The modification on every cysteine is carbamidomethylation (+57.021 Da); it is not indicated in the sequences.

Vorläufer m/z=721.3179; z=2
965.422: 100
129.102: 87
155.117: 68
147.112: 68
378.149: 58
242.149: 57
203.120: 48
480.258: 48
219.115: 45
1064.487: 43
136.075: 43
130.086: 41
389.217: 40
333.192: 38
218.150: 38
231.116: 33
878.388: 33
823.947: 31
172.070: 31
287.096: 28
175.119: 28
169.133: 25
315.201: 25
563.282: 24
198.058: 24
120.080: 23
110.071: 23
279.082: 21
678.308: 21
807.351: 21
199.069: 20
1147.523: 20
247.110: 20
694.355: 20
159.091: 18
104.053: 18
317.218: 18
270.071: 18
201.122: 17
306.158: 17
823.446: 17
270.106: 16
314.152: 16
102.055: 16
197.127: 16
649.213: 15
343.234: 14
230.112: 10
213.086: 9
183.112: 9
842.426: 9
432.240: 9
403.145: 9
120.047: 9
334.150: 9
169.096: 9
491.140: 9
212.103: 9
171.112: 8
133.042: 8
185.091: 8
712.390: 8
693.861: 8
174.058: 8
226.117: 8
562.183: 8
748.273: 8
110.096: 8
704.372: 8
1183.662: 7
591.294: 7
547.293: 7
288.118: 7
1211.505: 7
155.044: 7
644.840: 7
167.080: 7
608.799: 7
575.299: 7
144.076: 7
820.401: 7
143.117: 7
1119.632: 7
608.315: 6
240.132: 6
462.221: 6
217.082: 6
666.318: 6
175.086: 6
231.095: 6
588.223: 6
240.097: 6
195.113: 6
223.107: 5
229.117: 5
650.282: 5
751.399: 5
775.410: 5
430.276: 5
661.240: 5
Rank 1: VMM(+15.99)VSAEDMDVAK 85%; else VM(+15.99)MVSAEDMDVAK 10%
The fragments leave the site open.
Modified residues: oxidation on M3; Molecular formula: C58H100N14O22S3; Theoretical neutral mass: 1440.6299 Da; Bonds covered: 11 of 12; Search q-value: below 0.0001; Measured neutral mass: 1440.621 Da; Stretches of unproven order: V1-M2
Fragment matches under the best match:
Imm-E 102.055
Imm-M 104.053
y1-18 129.102
y1-17 130.086
y1 147.112
y2-17 201.122
a2 203.120
y2 218.150
b2 231.116
int. SAE-18 270.106
int. SAE 288.118
b3-64 314.152
y3 317.218
b3 378.149
int. SAED 403.145
y4 432.240
int. EDMD 491.140
y5 563.282
y6 678.308
y7 807.351
y8 878.388
y9 965.422
y10 1064.487
y11-64 1147.523

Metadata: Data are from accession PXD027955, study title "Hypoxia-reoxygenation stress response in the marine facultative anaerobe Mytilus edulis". The material is from Mytilus edulis. Recorded for this sample: material: digestive gland mitochondria; extract: phosphoprotein enrichment; treatment: hypoxia-reoxygenation (10 min anoxia, 15 min reoxygenation). The protease used was trypsin. MS instrument: Q Exactive.